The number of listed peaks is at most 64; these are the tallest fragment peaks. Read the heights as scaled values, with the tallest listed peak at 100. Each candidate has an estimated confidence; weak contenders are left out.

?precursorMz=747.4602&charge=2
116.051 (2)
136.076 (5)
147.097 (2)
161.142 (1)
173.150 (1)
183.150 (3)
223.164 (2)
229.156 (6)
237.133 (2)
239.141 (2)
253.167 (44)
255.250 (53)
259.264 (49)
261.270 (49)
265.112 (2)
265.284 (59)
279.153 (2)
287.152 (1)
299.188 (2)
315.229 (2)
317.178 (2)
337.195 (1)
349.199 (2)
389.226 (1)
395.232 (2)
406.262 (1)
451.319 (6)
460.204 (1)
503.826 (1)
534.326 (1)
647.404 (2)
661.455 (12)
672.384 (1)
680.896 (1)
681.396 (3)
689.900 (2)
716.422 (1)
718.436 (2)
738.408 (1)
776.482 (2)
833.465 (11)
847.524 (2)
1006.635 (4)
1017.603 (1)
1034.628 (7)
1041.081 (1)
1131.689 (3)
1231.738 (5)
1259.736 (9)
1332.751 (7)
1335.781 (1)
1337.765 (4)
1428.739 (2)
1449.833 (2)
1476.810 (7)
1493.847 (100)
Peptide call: [TMTpro]-TQLADPIK[TMTpro]
Match confidence: 90%
Other possibilities: -
Monoisotopic mass: 1492.9110 Da; Error: -3.5 ppm; Matched intensity: 8%; Bond coverage: 6 of 7; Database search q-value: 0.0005; Source protein: Dehydrogenase/reductase 9 (Dhrs9, G3GU84); Location: 214-221; Order taken from the database: P6-I7
Peak identities:
116.051 (2) <none>
136.076 (5) <none>
147.097 (2) <none>
161.142 (1) <none>
173.150 (1) <none>
183.150 (3) <none>
223.164 (2) <none>
229.156 (6) <none>
237.133 (2) <none>
239.141 (2) <none>
253.167 (44) <none>
255.250 (53) <none>
259.264 (49) <none>
261.270 (49) <none>
265.112 (2) <none>
265.284 (59) <none>
279.153 (2) <none>
287.152 (1) <none>
299.188 (2) <none>
315.229 (2) <none>
317.178 (2) <none>
337.195 (1) <none>
349.199 (2) <none>
389.226 (1) <none>
395.232 (2) <none>
406.262 (1) <b1>
451.319 (6) <y1>
460.204 (1) <none>
503.826 (1) <none>
534.326 (1) <b2>
647.404 (2) <b3>
661.455 (12) <y3>
672.384 (1) <none>
680.896 (1) <none>
681.396 (3) <none>
689.900 (2) <none>
716.422 (1) <none>
718.436 (2) <b4>
738.408 (1) <none>
776.482 (2) <y4>
833.465 (11) <b5>
847.524 (2) <y5>
1006.635 (4) <none>
1017.603 (1) <none>
1034.628 (7) <none>
1041.081 (1) <none>
1131.689 (3) <none>
1231.738 (5) <none>
1259.736 (9) <none>
1332.751 (7) <none>
1335.781 (1) <none>
1337.765 (4) <none>
1428.739 (2) <none>
1449.833 (2) <none>
1476.810 (7) <none>
1493.847 (100) <none>

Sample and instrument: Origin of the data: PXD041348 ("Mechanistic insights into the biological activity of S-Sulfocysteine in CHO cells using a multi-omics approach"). Organism(s): Cricetulus griseus. Sample details: run type: fraction series; strain: CHO-K1 GS; material: cells; extract: tryptic peptides, high pH reversed-phase fraction; fraction: fraction 3. Enzyme used for proteolysis: trypsin. Analysis was carried out on timsTOF Pro.